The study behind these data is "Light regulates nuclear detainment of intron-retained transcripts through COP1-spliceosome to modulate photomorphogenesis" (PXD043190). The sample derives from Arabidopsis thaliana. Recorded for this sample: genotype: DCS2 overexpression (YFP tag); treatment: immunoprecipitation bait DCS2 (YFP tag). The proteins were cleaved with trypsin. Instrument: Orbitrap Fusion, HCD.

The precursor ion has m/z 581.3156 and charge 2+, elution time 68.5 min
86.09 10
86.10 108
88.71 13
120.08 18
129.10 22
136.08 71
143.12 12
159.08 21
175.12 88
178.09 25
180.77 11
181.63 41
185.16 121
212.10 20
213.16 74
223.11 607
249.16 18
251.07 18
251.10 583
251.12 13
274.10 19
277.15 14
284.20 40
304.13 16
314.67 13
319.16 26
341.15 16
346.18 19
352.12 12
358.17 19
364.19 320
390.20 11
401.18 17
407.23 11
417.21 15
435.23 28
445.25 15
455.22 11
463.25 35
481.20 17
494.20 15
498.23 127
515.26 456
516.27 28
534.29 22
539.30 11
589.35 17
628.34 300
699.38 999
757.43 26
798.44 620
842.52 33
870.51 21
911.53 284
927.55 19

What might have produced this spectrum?
SYLVALPNER, probability 99%

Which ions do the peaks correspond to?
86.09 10 ?
86.10 108 immonium L/I
88.71 13 ?
120.08 18 ?
129.10 22 ?
136.08 71 immonium Y
143.12 12 ?
159.08 21 ?
175.12 88 y1
178.09 25 ?
180.77 11 ?
181.63 41 ?
185.16 121 internal LV-CO
212.10 20 internal PN
213.16 74 internal LV
223.11 607 a2
249.16 18 internal YL-CO
251.07 18 ?
251.10 583 b2
251.12 13 ?
274.10 19 ?
277.15 14 internal YL
284.20 40 internal LVA
304.13 16 ?
314.67 13 y5^2
319.16 26 ?
341.15 16 internal PNE
346.18 19 b3-H2O
352.12 12 ?
358.17 19 ?
364.19 320 b3
390.20 11 ?
401.18 17 y3-NH3
407.23 11 ?
417.21 15 ?
435.23 28 ?
445.25 15 b4-H2O
455.22 11 ?
463.25 35 b4
481.20 17 ?
494.20 15 ?
498.23 127 y4-NH3
515.26 456 y4
516.27 28 ?
534.29 22 b5
539.30 11 ?
589.35 17 ?
628.34 300 y5
699.38 999 y6
757.43 26 ?
798.44 620 y7
842.52 33 ?
870.51 21 ?
911.53 284 y8
927.55 19 ?

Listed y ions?
y1, y4, y5, y6, y7 and y8.